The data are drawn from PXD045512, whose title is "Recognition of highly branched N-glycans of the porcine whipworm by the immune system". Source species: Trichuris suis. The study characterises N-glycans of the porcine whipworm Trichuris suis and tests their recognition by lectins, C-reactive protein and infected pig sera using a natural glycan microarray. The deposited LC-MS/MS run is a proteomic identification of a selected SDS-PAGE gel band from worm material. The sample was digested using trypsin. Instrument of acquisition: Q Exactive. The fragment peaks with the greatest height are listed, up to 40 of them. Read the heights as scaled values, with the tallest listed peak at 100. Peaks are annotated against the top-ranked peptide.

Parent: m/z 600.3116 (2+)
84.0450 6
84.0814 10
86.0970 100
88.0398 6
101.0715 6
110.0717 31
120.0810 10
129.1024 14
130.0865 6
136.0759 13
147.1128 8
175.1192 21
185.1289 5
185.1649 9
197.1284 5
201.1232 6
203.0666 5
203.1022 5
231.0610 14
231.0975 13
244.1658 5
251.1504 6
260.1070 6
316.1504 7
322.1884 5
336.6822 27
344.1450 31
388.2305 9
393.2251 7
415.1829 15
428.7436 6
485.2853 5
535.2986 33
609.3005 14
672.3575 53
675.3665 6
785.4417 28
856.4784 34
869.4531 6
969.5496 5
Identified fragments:
y1 +R	175.1192
y3 +NV	388.2305
y4 +F	535.2986
y5 +H	672.3575
y5^2	336.6822
y6 +L	785.4417
y6^2	393.2251
y7 +A	856.4784
y7^2	428.7436
y8^2 +I	485.2853
b2 +DD	231.0610
b3 +I	344.1450
b4 +A	415.1829
a1	88.0398
a2	203.0666
a3	316.1504
int IA	185.1289
int LH	251.1504
int ALH	322.1884
immonium L/I	86.0970
immonium H	110.0717
immonium F	120.0810
Suggested sequence: DDIALHFNVR (99%)
Modified residues: none
Elemental formula: C53H82N16O16
Calculated mass: 1198.6095 Da
Precursor mass error: -0.7 ppm
Bond coverage: 7 of 9
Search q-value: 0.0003
Protein: Galectin (M513_05511, A0A085M8P9)
Measured neutral mass: 1198.609 Da